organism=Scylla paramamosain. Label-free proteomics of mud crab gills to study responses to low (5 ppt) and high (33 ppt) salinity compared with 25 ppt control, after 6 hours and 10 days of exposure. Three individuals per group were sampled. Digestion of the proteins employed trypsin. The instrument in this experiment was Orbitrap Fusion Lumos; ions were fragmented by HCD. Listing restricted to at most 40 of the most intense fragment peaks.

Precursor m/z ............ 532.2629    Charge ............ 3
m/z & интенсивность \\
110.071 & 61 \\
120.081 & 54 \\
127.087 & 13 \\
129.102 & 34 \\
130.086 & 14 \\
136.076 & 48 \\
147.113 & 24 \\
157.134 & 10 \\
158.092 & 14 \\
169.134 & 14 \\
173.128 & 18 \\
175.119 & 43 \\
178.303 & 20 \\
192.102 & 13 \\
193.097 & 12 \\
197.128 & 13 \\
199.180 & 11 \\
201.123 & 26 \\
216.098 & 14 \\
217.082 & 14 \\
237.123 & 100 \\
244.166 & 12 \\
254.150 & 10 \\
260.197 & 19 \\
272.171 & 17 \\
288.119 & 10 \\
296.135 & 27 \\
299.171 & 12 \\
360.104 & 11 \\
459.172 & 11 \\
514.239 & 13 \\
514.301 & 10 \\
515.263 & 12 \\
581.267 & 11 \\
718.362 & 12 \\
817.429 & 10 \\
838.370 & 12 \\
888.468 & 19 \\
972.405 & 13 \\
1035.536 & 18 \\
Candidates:
1. TYTGHFAVDDEVLK, high, 90%
PTMs: none
Formula: C72H107N17O24
Monoisotopic mass: 1593.7675 Da
Backbone bonds with an ion: 6 of 13
Residues the ladder does not order: T1-H5, D9-V12
What each peak is:
a_2 237.123
immonium H 110.071
immonium F 120.081
immonium Y 136.076
y_1-H2O 129.102
int(TGH) 296.135
y_1 147.113
y_8 888.468
y_2 260.197
y_9 1035.536
y_1-NH3 130.086
y_6 718.362
int(DDE) 360.104
int(VDDE) 459.172
y_7 817.429